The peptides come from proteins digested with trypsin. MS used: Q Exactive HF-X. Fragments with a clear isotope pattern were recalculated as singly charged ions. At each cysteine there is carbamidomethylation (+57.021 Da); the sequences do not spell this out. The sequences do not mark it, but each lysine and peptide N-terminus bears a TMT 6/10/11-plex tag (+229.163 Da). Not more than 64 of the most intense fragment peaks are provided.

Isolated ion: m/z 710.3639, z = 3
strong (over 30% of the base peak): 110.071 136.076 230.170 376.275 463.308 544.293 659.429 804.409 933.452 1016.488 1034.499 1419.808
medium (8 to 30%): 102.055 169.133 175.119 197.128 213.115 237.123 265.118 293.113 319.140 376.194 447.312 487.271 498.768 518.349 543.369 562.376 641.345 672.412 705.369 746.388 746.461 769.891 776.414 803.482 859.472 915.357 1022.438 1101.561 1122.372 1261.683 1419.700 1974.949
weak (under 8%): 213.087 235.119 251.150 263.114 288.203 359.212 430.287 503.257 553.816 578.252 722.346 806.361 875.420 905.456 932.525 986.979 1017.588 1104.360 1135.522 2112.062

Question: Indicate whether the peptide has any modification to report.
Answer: No modification to report.

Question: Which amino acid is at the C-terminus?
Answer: Lysine, K.

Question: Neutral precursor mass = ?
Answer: The value is 2128.070 Da, the product of (m/z − 1.00728) and 3.

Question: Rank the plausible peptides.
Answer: EQGPYETYEGSPVSK
P(correct): 0.99

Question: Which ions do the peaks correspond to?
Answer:
m/z 102.055: immonium E
m/z 136.076: immonium Y
m/z 169.133: PV-CO internal
m/z 197.128: PV internal
m/z 230.170: whole tag
m/z 237.123: TY-CO internal
m/z 265.118: TY internal
m/z 293.113: YE internal
m/z 359.212: b1
m/z 376.275: y1
m/z 463.308: y2
m/z 487.271: b2
m/z 544.293: b3
m/z 562.376: y3
m/z 641.345: b4
m/z 659.429: y4
m/z 746.461: y5
m/z 776.414: a5
m/z 803.482: y6
m/z 804.409: b5
m/z 905.456: a6
m/z 932.525: y7
m/z 933.452: b6
m/z 1016.488: b7-H2O
m/z 1034.499: b7

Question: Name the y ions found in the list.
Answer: y1, y2, y3, y4, y5, y6 and y7.